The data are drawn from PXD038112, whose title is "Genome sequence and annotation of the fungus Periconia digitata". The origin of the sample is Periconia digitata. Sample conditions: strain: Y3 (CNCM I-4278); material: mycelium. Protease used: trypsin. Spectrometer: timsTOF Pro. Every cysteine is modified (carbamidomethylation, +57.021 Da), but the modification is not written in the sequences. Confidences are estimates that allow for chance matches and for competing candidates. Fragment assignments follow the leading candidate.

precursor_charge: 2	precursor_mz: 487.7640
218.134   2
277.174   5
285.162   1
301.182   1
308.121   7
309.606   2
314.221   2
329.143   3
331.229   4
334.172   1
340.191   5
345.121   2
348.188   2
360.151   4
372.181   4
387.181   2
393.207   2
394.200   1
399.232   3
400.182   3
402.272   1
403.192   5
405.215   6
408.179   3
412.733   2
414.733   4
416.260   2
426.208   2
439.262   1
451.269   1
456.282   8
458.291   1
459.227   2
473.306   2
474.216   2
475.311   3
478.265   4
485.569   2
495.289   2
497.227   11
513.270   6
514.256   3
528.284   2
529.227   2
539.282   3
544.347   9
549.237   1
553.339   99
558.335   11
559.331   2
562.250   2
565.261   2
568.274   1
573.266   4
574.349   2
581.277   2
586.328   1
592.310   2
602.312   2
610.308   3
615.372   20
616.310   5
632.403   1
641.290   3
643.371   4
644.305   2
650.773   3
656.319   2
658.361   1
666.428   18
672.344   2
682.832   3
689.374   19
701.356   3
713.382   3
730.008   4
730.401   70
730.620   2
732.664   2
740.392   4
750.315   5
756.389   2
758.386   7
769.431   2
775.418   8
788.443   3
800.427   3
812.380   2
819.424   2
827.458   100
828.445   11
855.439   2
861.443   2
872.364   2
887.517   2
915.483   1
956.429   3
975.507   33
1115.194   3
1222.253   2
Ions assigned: 331.229 = y3+, 402.272 = y4+, 473.306 = y5+, 544.347 = y6+, 615.372 = y7+, 730.401 = y8+, 827.458 = y9+, 360.151 = b3+, 573.266 = b6+, 644.305 = b7+, 456.282 = y5-NH3+, 713.382 = y8-NH3+, 616.310 = a7+, 329.143 = int(DAAA)
Candidates, best first:
  FPDAAAAIAK (prob. 99%)
Modified residues: none
Calculated monoisotopic mass: 973.5233 Da
Mass error: -10.1 ppm
Intensity explained: 36%
Bonds covered: 7 of 9
Source protein: RNA-binding protein VTS1 (PDIGIT_LOCUS12148, A0A9W4UN38)
Location: 214-223
Protein's organism: Periconia digitata
Measured neutral mass: 973.513 Da
Specificity: one end was not made by the enzyme
Order not fixed by the main ion series: I8-K10